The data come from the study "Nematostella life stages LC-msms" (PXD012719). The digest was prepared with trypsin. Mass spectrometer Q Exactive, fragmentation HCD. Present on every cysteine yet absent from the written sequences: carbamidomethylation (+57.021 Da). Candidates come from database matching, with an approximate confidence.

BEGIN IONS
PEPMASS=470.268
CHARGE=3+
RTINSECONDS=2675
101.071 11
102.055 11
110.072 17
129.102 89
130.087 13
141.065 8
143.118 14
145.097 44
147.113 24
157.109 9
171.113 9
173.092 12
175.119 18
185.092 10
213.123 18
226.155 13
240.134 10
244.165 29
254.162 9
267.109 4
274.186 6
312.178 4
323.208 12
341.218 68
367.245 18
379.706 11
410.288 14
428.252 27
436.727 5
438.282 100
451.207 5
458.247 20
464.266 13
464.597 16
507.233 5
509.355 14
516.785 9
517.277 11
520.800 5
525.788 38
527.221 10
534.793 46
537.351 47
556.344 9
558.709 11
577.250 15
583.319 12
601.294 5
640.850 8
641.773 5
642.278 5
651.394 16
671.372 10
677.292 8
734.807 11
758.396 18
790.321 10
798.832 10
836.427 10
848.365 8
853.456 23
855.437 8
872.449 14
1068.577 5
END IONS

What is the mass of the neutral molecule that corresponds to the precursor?
1407.782 Da. Working: subtract the proton mass 1.00728 from the m/z, then multiply by 3.

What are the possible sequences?
RPLAVNSDKSPPK (99%)

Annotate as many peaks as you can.
147.113: y1
244.165: y2
341.218: y3
171.113: y3^2
428.252: y4
556.344: y5
671.372: y6
379.706: y7^2
872.449: y8
436.727: y8^2
254.162: b2
367.245: b3
438.282: b4
537.351: b5
651.394: b6
853.456: b8
1068.577: b10
534.793: b10^2
583.319: b11^2
129.102: y1-18
130.087: y1-17
226.155: y2-18
323.208: y3-18
175.119: b3-18^2
836.427: b8-17
525.788: b10-18^2
410.288: a4
509.355: a5
464.266: prec-18^3
464.597: prec-17^3
185.092: int(SP)

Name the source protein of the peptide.
Nucleophosmin (NEMVEDRAFT_v1g241784, A7RZK8), residues 145 to 157.

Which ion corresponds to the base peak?
It is b4 at m/z 438.282: the first 4 residues (RPLA), charge 1+.